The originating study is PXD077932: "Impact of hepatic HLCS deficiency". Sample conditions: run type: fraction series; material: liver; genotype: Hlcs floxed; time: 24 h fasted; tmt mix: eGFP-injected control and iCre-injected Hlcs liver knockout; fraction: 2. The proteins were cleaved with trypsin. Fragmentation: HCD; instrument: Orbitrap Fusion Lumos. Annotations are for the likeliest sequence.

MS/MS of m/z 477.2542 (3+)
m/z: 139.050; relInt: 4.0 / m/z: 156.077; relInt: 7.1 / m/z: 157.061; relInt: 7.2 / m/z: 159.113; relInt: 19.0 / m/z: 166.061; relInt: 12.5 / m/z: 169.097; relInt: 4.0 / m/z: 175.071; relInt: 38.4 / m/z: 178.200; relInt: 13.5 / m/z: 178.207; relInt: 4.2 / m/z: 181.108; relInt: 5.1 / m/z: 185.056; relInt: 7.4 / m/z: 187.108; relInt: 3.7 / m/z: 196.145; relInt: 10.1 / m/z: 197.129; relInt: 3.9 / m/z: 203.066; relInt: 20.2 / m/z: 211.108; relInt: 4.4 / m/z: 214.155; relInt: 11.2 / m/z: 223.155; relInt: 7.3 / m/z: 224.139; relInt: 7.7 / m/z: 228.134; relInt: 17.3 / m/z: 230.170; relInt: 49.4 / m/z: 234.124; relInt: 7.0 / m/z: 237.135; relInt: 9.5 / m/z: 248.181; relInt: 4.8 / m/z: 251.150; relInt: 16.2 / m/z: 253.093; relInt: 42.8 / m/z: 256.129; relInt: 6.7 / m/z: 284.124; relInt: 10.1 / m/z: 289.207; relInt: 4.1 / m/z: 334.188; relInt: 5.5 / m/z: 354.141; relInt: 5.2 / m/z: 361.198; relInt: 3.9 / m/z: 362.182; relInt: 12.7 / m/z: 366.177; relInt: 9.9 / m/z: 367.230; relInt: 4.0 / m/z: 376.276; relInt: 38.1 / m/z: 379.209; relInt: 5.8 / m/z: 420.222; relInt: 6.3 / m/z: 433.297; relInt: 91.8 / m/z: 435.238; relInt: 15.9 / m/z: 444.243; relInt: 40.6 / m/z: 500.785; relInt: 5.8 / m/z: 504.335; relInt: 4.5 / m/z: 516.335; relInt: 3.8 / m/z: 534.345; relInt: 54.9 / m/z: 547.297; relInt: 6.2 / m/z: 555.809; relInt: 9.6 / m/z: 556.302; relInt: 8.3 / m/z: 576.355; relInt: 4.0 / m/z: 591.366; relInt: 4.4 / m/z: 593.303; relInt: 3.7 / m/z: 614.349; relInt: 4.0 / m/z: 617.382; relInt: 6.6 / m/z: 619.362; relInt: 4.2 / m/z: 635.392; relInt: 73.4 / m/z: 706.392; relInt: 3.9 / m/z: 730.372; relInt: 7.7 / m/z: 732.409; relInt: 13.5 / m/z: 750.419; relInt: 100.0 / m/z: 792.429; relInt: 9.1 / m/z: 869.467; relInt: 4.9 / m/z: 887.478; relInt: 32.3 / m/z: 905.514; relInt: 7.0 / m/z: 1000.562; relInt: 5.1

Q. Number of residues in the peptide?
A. Peptide length = 11 residues.

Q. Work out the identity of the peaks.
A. 376.276 y1 +K(tmt); 433.297 y2 +G; 534.345 y3 +T; 635.392 y4 +T; 750.419 y5 +D; 887.478 y6 +H; 444.243 y6++; 1000.562 y7 +I; 500.785 y7++; 614.349 y9++ +VQ; 203.066 b2 +DS; 516.335 y3-H2O; 617.382 y4-H2O; 732.409 y5-H2O; 869.467 y6-H2O; 435.238 y6-H2O++; 555.809 y8-H2O++; 556.302 y8-NH3++; 185.056 b2-H2O; 284.124 b3-H2O; 175.071 a2; 159.113 int. SV-CO; 169.097 int. SV-H2O; 187.108 int. SV; 223.155 int. IH-CO; 228.134 int. VQ; 251.150 int. IH; 253.093 int. HD; 354.141 int. HDT; 366.177 int. IHD; 379.209 int. QIH; 230.170 intact tag

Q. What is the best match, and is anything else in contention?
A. DSVQIHDTTGK(tmt) [secure, 99%]

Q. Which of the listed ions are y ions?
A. y1, y2, y3, y4, y5, y6, y7 and y9.

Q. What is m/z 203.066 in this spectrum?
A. m/z 203.066 is assigned as b2, that is, the first 2 residues (DS), charge 1+.

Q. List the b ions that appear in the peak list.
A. b2.